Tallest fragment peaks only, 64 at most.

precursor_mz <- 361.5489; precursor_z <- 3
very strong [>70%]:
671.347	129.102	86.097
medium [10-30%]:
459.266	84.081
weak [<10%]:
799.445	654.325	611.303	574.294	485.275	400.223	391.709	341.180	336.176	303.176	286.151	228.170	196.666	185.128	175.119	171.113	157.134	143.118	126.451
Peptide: IAVKPDGVQR (0.99)
PTMs: none | Calculated monoisotopic mass: 1081.6244 Da | Intensity explained: 76% | Backbone bonds with an ion: 8 of 9 | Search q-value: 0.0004 | From protein: Nucleoside diphosphate kinase (SMACR_04392, A0A8S8ZKY4) | Location: 135-144 | Taxon: Sordaria macrospora | Measured neutral mass: 1081.625 Da | Residues the ladder does not order: G7-V8
Annotated peaks: imm(K-NH3) (84.081), imm(L/I) (86.097), internal-AV-CO (143.118), a2 (157.134), internal-AV (171.113), y1 (175.119), b2 (185.128), internal-VK (228.170), y2-NH3 (286.151), y2 (303.176), y6++ (336.176), internal-KPD (341.180), y7-NH3++ (391.709), y7++ (400.223), y4 (459.266), y9++ (485.275), y5 (574.294), y6-NH3 (654.325), y6 (671.347), y7 (799.445)

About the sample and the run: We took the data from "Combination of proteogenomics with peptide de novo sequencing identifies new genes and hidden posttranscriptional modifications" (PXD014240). Taxon: Sordaria macrospora. Recorded for this sample: strain: R19027 (wild type); genotype: wild type; genome: PRJNA391581; material: mycelium; time: 7 days; medium: BMM liquid medium; method: trypsin digestion, pH 8. Protein cleavage by trypsin.